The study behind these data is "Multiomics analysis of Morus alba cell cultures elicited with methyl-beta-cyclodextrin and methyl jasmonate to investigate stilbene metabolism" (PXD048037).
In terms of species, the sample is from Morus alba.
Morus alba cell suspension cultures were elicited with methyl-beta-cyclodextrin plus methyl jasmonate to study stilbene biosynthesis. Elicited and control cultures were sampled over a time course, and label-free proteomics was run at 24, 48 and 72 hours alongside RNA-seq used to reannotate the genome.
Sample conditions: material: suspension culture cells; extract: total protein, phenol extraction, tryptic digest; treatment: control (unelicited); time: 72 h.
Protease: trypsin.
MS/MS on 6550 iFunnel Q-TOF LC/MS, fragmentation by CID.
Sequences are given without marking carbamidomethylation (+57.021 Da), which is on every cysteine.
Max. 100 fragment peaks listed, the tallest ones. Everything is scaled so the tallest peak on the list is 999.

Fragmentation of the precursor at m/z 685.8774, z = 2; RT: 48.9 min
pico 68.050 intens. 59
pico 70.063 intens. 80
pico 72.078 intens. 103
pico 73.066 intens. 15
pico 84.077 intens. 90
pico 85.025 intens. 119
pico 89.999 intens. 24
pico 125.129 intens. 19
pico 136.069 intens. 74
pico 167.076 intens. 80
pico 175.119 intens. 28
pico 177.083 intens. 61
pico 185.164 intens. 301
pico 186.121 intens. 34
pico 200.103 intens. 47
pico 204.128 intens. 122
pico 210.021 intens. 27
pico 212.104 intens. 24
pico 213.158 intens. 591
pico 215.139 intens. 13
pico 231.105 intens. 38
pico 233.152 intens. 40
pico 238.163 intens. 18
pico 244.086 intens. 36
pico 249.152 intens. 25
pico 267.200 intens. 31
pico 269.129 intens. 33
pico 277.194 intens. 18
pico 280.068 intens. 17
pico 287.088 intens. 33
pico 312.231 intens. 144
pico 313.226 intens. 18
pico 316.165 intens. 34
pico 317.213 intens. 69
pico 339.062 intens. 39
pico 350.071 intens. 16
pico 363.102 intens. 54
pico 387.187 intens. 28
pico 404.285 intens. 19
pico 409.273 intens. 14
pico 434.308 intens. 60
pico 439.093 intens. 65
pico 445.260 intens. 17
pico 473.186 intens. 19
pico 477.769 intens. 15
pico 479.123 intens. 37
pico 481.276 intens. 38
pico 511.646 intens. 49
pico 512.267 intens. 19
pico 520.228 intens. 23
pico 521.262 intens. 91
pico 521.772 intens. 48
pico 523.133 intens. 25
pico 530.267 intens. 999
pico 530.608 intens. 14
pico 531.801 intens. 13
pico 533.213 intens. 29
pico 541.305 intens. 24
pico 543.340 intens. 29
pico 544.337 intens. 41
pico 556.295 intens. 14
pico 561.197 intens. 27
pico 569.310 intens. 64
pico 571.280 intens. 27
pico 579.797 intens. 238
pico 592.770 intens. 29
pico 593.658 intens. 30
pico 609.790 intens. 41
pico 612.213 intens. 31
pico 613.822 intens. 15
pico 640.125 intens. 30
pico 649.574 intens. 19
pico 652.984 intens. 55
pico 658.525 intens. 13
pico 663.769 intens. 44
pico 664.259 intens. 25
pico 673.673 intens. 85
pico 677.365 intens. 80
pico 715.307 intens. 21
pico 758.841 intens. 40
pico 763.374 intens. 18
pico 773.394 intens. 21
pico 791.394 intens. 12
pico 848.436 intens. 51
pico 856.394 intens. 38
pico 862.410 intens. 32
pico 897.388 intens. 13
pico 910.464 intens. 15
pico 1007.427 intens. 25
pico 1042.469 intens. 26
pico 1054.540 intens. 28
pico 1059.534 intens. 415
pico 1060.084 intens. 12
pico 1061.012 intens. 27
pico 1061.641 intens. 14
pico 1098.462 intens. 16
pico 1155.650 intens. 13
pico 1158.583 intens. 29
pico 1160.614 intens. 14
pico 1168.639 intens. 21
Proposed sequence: LVVPNGSCGGIIGK
Reliability: good
PTMs: only the fixed ones | Chemical formula: C59H103N17O18S | Mass error: +1.1 ppm | Intensity explained: 56% | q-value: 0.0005 | Neutral mass: 1369.740 Da | Residues whose order the peaks leave open: L1-V2, S7-C8, G9-I11, I12-K14
Annotation: 317.21: y3, 544.34: y6, 791.39: y8, 848.44: y9, 1059.53: y11, 530.27: y11^2+, 1158.58: y12, 579.80: y12^2+, 213.16: b2, 312.23: b3, 409.27: b4, 1054.54: b11, 186.12: y2-H2O, 773.39: y8-H2O, 521.26: y11-H2O^2+, 571.28: y12-NH3^2+, 185.16: a2, 677.37: precursor-NH3^2+, 212.10: internal PN, 70.06: imm. P, 72.08: imm. V